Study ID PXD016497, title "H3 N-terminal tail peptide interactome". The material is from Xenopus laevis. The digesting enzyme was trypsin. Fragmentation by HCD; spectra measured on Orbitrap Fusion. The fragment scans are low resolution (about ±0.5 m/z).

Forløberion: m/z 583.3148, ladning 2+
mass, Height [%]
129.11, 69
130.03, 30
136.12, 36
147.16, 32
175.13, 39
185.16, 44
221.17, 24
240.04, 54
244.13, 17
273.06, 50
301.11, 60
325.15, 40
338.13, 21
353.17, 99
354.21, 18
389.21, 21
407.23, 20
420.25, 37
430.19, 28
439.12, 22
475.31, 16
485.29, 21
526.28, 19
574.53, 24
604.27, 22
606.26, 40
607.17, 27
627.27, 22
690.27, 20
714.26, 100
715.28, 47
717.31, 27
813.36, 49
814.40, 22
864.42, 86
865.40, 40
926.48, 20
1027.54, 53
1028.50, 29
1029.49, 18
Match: [Gln->pyro-Glu]-QQLVSTHLEK
Posterior probability: 99%
Formula: C51H84N14O17 | Precursor error: +1.0 ppm | Matched intensity: 45% | Bonds covered: 7 of 9 | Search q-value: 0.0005 | Observed mass: 1164.615 Da
Ions assigned: {"y1-H2O": 129.11, "y1": 147.16, "b2": 240.04, "a3": 325.15, "b3": 353.17, "b3 iso1": 354.21, "y3": 389.21, "y7^2": 407.23, "y4": 526.28, "precursor-H2O^2": 574.53, "y5": 627.27, "y6": 714.26, "y6 iso1": 715.28, "y7": 813.36, "y7 iso1": 814.40, "y8": 926.48}